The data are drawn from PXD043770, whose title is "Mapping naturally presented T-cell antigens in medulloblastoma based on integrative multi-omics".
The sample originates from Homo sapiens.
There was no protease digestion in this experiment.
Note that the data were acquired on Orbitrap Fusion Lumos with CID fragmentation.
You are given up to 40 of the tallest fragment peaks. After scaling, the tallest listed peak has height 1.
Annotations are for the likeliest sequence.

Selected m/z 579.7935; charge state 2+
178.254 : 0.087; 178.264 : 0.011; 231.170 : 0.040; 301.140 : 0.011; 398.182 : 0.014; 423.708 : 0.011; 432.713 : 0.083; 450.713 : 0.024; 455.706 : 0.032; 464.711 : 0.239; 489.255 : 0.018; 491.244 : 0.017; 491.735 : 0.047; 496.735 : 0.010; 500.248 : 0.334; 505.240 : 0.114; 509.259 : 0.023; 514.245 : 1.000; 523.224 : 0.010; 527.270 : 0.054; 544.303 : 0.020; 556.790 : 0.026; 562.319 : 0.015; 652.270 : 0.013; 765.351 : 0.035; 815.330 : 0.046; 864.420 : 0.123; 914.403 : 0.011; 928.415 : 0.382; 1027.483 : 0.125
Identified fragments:
231.170 → y2
398.182 → b3
815.330 → b8
928.415 → b9
464.711 → b9^2+
1027.483 → b10
514.245 → b10^2+
489.255 → y10-18^2+
455.706 → b9-18^2+
505.240 → b10-18^2+
523.224 → internal PHSGGS
Sequence: YPHSGGSELVL (probable)
PTMs: none | Share of listed intensity explained: 68% | Bonds covered: 4 of 10 | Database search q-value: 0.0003 | Protein's organism: Homo sapiens | Neutral mass: 1157.572 Da | Order not fixed by the main ion series: Y1-H3, S4-E8